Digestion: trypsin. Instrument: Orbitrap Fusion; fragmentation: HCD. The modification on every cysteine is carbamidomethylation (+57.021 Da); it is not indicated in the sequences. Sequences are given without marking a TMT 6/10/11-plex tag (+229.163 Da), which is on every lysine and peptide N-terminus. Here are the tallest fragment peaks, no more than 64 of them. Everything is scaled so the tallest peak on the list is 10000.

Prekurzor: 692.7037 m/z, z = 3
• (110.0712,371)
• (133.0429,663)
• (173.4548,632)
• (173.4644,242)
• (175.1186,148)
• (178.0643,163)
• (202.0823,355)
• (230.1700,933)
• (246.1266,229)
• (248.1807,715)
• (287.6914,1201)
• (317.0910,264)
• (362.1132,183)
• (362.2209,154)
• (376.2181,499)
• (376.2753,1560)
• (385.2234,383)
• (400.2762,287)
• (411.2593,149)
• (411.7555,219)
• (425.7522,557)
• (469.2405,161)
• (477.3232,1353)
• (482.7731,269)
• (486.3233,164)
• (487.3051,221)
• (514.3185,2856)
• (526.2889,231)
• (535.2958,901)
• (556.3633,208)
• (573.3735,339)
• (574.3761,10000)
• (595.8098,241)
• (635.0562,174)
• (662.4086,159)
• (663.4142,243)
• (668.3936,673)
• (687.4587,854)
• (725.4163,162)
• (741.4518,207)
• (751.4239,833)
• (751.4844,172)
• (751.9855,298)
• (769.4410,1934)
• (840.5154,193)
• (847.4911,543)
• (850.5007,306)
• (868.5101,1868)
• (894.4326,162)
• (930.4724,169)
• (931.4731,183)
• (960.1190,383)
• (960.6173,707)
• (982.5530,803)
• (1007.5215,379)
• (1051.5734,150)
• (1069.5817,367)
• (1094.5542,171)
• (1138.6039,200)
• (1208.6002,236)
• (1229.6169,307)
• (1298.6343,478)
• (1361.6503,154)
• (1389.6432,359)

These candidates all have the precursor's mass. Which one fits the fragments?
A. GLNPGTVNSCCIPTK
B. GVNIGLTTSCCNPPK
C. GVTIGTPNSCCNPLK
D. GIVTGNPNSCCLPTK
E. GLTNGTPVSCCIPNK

Choice A, GLNPGTVNSCCIPTK.

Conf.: 0.99
Matched peaks: [(376.28, "y1+"), (477.32, "y2+"), (574.38, "y3+"), (287.69, "y3++"), (687.46, "y4+"), (847.49, "y5+"), (1007.52, "y6+"), (1094.55, "y7+"), (1208.60, "y8+"), (400.28, "b2+"), (514.32, "b3+"), (668.39, "b5+"), (769.44, "b6+"), (868.51, "b7+"), (982.55, "b8+"), (1069.58, "b9+"), (1229.62, "b10+"), (1389.64, "b11+"), (556.36, "y3-H2O+"), (751.42, "b6-H2O+"), (850.50, "b7-H2O+"), (1051.57, "b9-H2O+"), (486.32, "a3+"), (840.52, "a7+"), (1361.65, "a11+"), (202.08, "int(NS)"), (362.11, "int(NSC)"), (469.24, "int(PGTVN)"), (133.04, "immonium C(cam)"), (230.17, "intact tag")]